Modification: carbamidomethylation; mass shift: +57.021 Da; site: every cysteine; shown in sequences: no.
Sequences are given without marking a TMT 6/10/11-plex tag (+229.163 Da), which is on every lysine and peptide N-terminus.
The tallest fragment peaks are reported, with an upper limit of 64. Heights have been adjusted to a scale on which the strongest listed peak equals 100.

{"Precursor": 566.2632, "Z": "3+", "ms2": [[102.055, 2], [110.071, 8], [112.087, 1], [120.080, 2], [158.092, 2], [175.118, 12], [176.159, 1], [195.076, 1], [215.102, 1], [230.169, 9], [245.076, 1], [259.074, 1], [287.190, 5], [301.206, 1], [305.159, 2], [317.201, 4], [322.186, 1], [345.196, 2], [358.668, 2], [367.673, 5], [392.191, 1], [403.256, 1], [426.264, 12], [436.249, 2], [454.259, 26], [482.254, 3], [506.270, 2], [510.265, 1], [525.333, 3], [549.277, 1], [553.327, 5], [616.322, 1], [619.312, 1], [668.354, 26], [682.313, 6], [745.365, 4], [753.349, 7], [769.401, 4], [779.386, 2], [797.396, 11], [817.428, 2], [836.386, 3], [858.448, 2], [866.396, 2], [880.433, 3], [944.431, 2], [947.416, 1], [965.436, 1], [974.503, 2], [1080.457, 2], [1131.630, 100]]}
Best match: SHVDEM[Oxidation]ADGTSFR (99%)
Theoretical neutral mass: 1695.7725 Da
Precursor mass error: -2.8 ppm
Share of listed intensity explained: 53%
Cleavages seen: 10 of 12
Measured neutral mass: 1695.768 Da
Stretches of unproven order: D8-G9, T10-S11
Fragment assignments: 102.055 (imm. E), 110.071 (imm. H), 112.087 (imm. R-NH3), 120.080 (imm. F), 158.092 (y1-NH3), 175.118 (y1), 215.102 (int(VD)), 230.169 (cleaved tag), 245.076 (int(DE)), 305.159 (y2-NH3), 317.201 (b1), 322.186 (y2), 392.191 (y3-NH3), 426.264 (a2), 436.249 (b2-H2O), 454.259 (b2), 510.265 (y4), 525.333 (a3), 549.277 (y5-H2O), 553.327 (b3), 668.354 (b4), 682.313 (y6), 753.349 (y7), 769.401 (a5), 779.386 (b5-H2O), 797.396 (b5), 836.386 (y8-CH4SO), 880.433 (b6-CH4SO), 944.431 (b6), 1080.457 (y10-CH4SO)

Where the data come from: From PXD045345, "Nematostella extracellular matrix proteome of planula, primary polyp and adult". The material is from Nematostella vectensis. Experimental condition: material: decellularized mesoglea (extracellular matrix). Enzyme used for proteolysis: trypsin. These spectra were measured on Q Exactive.